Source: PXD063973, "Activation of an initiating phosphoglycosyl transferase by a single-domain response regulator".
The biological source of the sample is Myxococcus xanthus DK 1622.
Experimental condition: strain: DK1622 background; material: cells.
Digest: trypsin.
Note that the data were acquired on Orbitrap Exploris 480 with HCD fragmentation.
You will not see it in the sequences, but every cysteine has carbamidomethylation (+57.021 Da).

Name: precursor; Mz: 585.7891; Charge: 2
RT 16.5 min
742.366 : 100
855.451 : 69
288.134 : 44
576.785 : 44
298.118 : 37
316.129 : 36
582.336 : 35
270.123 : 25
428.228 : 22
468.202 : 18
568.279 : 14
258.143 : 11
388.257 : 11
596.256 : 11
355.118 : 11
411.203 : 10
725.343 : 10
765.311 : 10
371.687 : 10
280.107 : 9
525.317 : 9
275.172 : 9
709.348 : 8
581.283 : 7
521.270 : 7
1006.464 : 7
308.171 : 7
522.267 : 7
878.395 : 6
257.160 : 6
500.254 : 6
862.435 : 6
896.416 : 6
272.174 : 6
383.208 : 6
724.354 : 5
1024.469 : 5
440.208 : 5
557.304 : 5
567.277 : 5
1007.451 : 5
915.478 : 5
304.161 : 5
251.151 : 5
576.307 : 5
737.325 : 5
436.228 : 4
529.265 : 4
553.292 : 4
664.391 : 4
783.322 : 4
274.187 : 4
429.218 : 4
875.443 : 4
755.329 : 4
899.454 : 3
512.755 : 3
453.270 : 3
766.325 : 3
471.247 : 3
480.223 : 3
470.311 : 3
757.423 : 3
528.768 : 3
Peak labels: int. HL at 251.15; y2-H2O at 257.16; y2-NH3 at 258.14; y2 at 275.17; a2 at 288.13; b2-H2O at 298.12; int. GHL at 308.17; b2 at 316.13; int. CGH at 355.12; y6^2+ at 371.69; y3 at 388.26; b3-H2O at 411.20; y7^2+ at 428.23; b3 at 429.22; int. GHLQ at 436.23; int. ICGH at 468.20; y8-NH3^2+ at 512.76; y8^2+ at 521.27; y4 at 525.32; p-H2O^2+ at 576.79; y5 at 582.34; y6-NH3 at 725.34; y6 at 742.37; a6 at 755.33; b6-H2O at 765.31; b6 at 783.32; y7 at 855.45; b7-H2O at 878.40; b7 at 896.42; b8-H2O at 1006.46; b8-NH3 at 1007.45; b8 at 1024.47
Potential peptides:
#1 EWICGHLQK | 99%
Precursor mass error: -1.3 ppm
Cleavages seen: 8 of 8
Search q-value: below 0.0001
Protein: Aminotransferase, class I and II family protein (MXAN_0212, Q1DFS9)
Residues: 89-97